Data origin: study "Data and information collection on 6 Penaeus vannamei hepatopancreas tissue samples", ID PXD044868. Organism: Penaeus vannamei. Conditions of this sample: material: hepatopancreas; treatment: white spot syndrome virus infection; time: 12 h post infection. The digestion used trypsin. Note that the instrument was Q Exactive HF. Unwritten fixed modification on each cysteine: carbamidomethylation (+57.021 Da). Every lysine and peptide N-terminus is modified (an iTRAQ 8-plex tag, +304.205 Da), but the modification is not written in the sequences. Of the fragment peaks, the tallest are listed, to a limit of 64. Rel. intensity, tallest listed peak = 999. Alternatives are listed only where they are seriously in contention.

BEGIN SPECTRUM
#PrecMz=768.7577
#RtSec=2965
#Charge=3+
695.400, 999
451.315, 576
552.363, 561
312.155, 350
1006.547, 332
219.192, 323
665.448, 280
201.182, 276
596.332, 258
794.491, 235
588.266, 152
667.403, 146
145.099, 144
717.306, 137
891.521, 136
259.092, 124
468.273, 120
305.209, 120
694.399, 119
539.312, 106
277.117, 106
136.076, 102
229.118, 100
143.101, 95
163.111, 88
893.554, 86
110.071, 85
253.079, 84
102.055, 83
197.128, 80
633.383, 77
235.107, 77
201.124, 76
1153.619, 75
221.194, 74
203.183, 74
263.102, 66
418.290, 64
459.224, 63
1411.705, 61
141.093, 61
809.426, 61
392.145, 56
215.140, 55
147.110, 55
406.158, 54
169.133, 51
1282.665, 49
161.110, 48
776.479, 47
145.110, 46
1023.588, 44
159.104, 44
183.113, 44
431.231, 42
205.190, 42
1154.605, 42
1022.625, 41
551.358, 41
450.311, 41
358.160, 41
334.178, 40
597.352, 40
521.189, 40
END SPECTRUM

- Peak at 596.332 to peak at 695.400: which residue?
  Gap 99.068: valine (V), residue mass 99.068.

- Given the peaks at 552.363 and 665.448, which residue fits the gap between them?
  Observed difference: 113.085. Matching residue: leucine or isoleucine (L/I). Residue mass: 113.084.

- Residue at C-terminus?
  Lysine (K)

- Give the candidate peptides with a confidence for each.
  YAGVPVDFEEVEITK
How sure: secure
Not ruled out: nothing close

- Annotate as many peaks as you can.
  * 695.400 = b4
* 451.315 = y1
* 552.363 = y2
* 312.155 = int(PVD)
* 1006.547 = b7
* 665.448 = y3
* 596.332 = b3
* 794.491 = y4
* 588.266 = int(PVDFE)
* 667.403 = a4
* 717.306 = int(PVDFEE)
* 891.521 = b6
* 259.092 = int(EE)
* 468.273 = b1
* 539.312 = b2
* 277.117 = int(FE)
* 136.076 = imm Y
* 229.118 = int(EV)
* 893.554 = y5
* 102.055 = imm E
* 197.128 = int(VP)
* 235.107 = int(DF-CO)
* 201.124 = int(EV-CO)
* 1153.619 = b8
* 263.102 = int(DF)
* 459.224 = int(PVDF)
* 1411.705 = b10
* 392.145 = int(DFE)
* 215.140 = int(IT)
* 406.158 = int(FEE)
* 169.133 = int(VP-CO)
* 1282.665 = b9
* 776.479 = y4-H2O
* 358.160 = int(EEV)
* 521.189 = int(DFEE)

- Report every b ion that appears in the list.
  b1, b2, b3, b4, b6, b7, b8, b9 and b10.

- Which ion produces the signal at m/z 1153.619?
  You are looking at b8 at m/z 1153.619, which corresponds to the first 8 residues (YAGVPVDF), charge 1+.

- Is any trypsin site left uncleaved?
  No site was missed.